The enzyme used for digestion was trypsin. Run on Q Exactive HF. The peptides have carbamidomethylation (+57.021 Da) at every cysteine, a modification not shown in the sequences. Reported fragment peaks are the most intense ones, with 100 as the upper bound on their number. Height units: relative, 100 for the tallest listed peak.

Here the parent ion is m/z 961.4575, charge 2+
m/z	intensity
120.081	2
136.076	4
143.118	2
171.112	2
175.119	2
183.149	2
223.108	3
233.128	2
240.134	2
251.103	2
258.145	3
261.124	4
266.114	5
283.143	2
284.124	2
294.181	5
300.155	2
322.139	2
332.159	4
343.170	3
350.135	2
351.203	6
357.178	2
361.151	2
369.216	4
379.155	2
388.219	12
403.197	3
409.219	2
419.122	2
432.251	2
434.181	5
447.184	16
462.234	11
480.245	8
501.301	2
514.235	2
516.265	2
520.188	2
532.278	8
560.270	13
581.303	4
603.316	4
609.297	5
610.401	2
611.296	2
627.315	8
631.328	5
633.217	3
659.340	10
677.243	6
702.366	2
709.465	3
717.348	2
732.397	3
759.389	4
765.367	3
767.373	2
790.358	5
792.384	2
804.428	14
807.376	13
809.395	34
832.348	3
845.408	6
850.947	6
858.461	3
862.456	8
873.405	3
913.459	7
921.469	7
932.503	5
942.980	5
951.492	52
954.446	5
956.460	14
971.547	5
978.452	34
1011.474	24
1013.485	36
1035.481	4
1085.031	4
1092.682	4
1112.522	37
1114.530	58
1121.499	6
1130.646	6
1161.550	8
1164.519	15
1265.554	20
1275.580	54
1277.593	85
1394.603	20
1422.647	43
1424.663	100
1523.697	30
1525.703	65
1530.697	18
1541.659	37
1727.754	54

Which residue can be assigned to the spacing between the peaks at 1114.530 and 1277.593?
The step is 163.063; tyrosine (Y) has residue mass 163.063 and matches it.

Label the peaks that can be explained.
175.119 [y1] | 611.296 [y4] | 809.395 [y6] | 956.460 [y7] | 1013.485 [y8] | 1114.530 [y9] | 1277.593 [y10] | 1424.663 [y11] | 1525.703 [y12] | 284.124 [b3] | 266.114 [b3-18] | 480.245 [b5-18] | 627.315 [b6-18] | 322.139 [int. YTG] | 403.197 [int. TGFP] | 120.081 [Imm-F] | 136.076 [Imm-Y]

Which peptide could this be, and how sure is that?
EGPLTFYTGFPTYCIR [0.99]

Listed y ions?
y1, y4, y6, y7, y8, y9, y10, y11 and y12.

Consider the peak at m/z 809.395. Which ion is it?
m/z 809.395 represents y6, namely the last 6 residues (PTYCIR), charge 1+.

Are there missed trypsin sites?
Count: 0.